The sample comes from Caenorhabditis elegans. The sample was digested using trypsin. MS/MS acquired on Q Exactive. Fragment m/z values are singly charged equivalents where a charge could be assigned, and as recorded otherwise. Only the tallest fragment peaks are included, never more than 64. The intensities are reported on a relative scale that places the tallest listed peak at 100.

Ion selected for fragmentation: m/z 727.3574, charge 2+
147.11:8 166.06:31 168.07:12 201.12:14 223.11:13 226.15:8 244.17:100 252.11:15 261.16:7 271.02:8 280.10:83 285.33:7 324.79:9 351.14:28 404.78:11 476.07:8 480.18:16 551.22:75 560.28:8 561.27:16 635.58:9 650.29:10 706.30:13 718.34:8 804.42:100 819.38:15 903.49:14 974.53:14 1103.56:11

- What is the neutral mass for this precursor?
  With 1.00728 as the proton mass, (m/z − 1.00728) × 2 = 1452.700 Da.

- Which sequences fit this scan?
  1) [Formyl]-HNAEAVPTQYAPK | 90%

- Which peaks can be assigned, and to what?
  147.11 = y1, 166.06 = b1, 226.15 = y2-H2O, 244.17 = y2, 252.11 = a2, 280.10 = b2, 351.14 = b3, 480.18 = b4, 551.22 = b5, 561.27 = internal PTQYA, 650.29 = b6, 718.34 = p-H2O^2+, 804.42 = y7, 903.49 = y8, 974.53 = y9, 1103.56 = y10